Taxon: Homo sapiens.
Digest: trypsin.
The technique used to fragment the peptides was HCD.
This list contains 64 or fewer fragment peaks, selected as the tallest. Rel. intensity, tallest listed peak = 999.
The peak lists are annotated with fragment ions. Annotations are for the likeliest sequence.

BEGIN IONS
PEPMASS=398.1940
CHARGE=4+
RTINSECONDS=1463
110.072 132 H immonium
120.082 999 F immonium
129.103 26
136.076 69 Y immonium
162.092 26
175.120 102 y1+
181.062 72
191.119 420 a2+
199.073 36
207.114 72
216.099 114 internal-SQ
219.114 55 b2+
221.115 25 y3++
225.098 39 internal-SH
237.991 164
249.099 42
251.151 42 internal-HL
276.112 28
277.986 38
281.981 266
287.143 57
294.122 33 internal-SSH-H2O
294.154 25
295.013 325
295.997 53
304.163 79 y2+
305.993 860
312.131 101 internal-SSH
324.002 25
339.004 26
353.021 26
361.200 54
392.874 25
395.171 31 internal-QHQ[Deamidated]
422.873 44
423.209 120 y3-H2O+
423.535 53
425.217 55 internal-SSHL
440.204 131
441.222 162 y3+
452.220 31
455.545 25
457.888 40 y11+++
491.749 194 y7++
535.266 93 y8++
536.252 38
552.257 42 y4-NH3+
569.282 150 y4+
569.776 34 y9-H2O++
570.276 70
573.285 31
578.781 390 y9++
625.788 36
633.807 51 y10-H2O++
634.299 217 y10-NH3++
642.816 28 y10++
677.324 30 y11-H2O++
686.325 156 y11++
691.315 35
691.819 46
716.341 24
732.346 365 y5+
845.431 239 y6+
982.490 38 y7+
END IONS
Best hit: AFSQSSHLYQHQ[Deamidated]R [almost certain]
Chemical formula: C69H100N22O22
Monoisotopic mass: 1588.7383 Da
Bonds covered: 11 of 12